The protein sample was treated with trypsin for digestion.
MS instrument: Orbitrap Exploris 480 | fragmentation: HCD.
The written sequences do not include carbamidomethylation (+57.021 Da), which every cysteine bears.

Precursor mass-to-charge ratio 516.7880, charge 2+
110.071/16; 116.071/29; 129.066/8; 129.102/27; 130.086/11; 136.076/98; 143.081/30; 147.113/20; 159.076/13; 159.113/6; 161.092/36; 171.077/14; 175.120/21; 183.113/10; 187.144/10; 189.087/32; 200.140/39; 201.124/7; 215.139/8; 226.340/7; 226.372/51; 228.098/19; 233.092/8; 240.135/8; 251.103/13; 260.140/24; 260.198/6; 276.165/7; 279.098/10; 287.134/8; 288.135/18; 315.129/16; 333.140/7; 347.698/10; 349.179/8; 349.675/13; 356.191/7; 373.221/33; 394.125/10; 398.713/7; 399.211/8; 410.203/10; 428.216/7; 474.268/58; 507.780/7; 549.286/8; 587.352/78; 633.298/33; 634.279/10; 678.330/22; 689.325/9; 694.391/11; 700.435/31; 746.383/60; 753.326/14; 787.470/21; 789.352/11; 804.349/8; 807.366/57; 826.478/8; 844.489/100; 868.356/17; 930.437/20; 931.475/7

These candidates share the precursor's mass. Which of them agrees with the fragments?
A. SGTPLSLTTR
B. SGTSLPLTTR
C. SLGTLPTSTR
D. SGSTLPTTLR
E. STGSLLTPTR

E

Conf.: 99%
Annotation:
175.12: y1
276.17: y2
373.22: y3
474.27: y4
587.35: y5
700.44: y6
787.47: y7
844.49: y8
189.09: b2
333.14: b4
356.19: y3-NH3
826.48: y8-H2O
171.08: b2-H2O
228.10: b3-H2O
315.13: b4-H2O
428.22: b5-H2O
161.09: a2
507.78: p-H2O++